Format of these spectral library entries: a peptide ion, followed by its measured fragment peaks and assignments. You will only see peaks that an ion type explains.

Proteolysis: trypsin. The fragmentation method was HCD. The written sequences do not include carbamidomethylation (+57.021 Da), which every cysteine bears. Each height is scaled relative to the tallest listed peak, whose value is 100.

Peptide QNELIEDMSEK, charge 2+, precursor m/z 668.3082
147.113 28 y1
215.138 10 int EL-CO
225.098 21 b2-H2O
226.081 33 b2-NH3
243.109 14 b2
243.134 19 int EL
244.093 10 int NE
258.144 22 y2-H2O
276.156 21 y2
354.141 16 b3-H2O
355.124 77 b3-NH3
357.177 4 int NEL
358.161 9 int IED
363.187 34 y3
372.151 20 b3
376.117 3 int EDM
467.225 14 b4-H2O
468.209 26 b4-NH3
476.215 4 y4-H2O
494.227 41 y4
580.310 11 b5-H2O
609.253 39 y5
659.304 49 p-H2O++
720.284 20 y6-H2O
738.296 100 y6
824.372 17 b7-H2O
851.382 91 y7
955.419 4 b8-H2O
956.422 4 b8-H2O isotope
964.466 39 y8
1093.500 28 y9
1207.549 10 y10
Match confidence: 99%

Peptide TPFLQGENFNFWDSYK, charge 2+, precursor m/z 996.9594
147.112 9 y1
159.092 28 immonium W
171.113 31 a2
199.108 47 b2
217.134 28 int PF-CO
233.165 18 int FL-CO
242.150 8 int LQ
245.128 40 int PF
261.159 10 int FL
262.119 6 int NF
310.176 9 y2
315.131 5 int QGE
328.167 20 b3-H2O
346.176 97 b3
358.212 18 int PFL
397.206 33 y3
431.267 18 a4
441.246 5 b4-H2O
459.263 28 b4
486.272 8 int PFLQ
512.232 36 y4
569.311 8 b5-H2O
587.323 24 b5
644.340 7 b6
698.315 52 y5
845.389 21 y6
959.430 27 y7
1106.499 21 y8
1220.537 27 y9
1349.593 18 y10
1350.590 29 y10 isotope
1389.572 7 y11-NH3
1406.598 100 y11
1517.639 48 y12-NH3
1534.670 40 y12
1647.751 11 y13
1794.825 20 y14
Match confidence: 99%